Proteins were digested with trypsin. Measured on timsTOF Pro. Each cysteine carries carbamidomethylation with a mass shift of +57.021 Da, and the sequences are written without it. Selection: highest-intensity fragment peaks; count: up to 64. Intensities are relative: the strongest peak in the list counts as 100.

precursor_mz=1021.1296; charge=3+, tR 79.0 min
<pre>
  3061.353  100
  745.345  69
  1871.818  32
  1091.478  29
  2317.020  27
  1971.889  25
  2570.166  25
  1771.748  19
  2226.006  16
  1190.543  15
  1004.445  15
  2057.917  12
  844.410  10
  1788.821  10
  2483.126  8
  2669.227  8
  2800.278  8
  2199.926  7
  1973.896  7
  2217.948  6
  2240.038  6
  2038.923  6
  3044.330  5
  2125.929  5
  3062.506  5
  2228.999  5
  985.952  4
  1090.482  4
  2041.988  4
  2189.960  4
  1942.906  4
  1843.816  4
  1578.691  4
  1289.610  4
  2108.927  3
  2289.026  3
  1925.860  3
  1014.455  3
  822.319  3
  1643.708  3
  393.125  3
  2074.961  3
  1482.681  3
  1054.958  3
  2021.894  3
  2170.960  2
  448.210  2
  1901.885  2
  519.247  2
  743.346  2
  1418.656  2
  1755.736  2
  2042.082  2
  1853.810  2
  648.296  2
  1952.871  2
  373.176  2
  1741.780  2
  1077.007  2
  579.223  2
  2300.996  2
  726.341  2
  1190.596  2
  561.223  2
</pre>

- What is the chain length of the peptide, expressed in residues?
  The peptide has 27 residues.

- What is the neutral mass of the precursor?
  3060.367 Da, i.e. (m/z − 1.00728) × 3.

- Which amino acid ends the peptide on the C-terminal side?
  R = arginine.

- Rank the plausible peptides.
  1) TCMVSGWSNHLPICEVVSCVPEATDGR (confidence 0.99)

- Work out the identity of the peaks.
  373.18 -> y7(2+); 393.13 -> b3; 448.21 -> y4; 519.25 -> y5; 579.22 -> b5; 648.30 -> y6; 745.35 -> y7; 822.32 -> b7; 844.41 -> y8; 985.95 -> b17(2+); 1004.45 -> y9; 1077.01 -> y19(2+); 1091.48 -> y10; 1190.54 -> y11; 1289.61 -> y12; 1418.66 -> y13; 1578.69 -> y14; 1643.71 -> b14; 1755.74 -> b15-NH3; 1788.82 -> y16; 1843.82 -> a16; 1853.81 -> b16-H2O; 1871.82 -> b16; 1901.89 -> y17; 1952.87 -> b17-H2O; 2057.92 -> b18; 2189.96 -> a19; 2199.93 -> b19-H2O; 2217.95 -> b19; 2240.04 -> y20; 2289.03 -> a20; 2317.02 -> b20; 2483.13 -> y22; 2570.17 -> y23; 2669.23 -> y24; 2800.28 -> y25; 3061.35 -> prec

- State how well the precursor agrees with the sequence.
  That is an error of +3.5 ppm, since the calculated m/z is 1021.1260.

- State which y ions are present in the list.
  y4, y5, y6, y7, y8, y9, y10, y11, y12, y13, y14, y16, y17, y19, y20, y22, y23, y24 and y25.

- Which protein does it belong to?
  Sushi domain-containing protein (LOC115158775, A0A674A7T7, Salmo trutta), residues 146 to 172.